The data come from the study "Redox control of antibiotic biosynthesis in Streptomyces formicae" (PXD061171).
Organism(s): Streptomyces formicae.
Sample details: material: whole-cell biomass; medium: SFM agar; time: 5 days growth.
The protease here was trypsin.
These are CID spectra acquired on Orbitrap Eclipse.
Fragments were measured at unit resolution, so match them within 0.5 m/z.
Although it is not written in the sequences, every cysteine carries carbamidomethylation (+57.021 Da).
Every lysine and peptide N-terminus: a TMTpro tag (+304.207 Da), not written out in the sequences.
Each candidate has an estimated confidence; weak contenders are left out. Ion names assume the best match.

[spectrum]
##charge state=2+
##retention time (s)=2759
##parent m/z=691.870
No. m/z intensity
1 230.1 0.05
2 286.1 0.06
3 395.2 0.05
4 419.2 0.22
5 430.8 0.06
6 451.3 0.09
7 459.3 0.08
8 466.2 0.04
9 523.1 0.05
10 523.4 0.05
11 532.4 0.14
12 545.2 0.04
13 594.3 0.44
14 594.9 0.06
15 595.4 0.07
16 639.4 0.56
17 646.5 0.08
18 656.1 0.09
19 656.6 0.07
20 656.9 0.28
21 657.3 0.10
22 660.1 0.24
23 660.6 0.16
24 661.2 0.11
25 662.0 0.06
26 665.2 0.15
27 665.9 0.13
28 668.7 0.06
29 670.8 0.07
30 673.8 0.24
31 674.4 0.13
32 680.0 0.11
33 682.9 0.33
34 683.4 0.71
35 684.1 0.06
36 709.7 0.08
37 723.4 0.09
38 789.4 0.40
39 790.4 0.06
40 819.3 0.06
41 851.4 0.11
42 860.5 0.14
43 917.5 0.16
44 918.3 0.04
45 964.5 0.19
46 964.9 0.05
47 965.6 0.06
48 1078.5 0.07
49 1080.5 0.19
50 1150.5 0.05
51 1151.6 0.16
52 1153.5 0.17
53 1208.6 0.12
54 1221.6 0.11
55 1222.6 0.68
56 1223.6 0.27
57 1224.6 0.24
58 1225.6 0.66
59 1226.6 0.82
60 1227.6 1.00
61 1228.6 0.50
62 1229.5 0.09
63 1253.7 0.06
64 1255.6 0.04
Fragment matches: 466.2 is y4; 523.1 is y5; 594.3 is y6; 723.4 is y7; 851.4 is y8; 964.5 is y9; 419.2 is b1; 532.4 is b2; 789.4 is b4; 860.5 is b5; 917.5 is b6; 1080.5 is b7; 1151.6 is b8; 1208.6 is b9; 286.1 is y3-NH3; 682.9 is precursor-H2O++; 790.4 is b4 13C
Ranking:
#1 NLQEAGYAGR, probability 0.99
Elemental formula: C53[13C]7H96N16[15N]2O19 | Theoretical neutral mass: 1381.7275 Da | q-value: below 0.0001 | Taxon: Streptomyces formicae | Measured neutral mass: 1381.725 Da | Residues the ladder does not order: none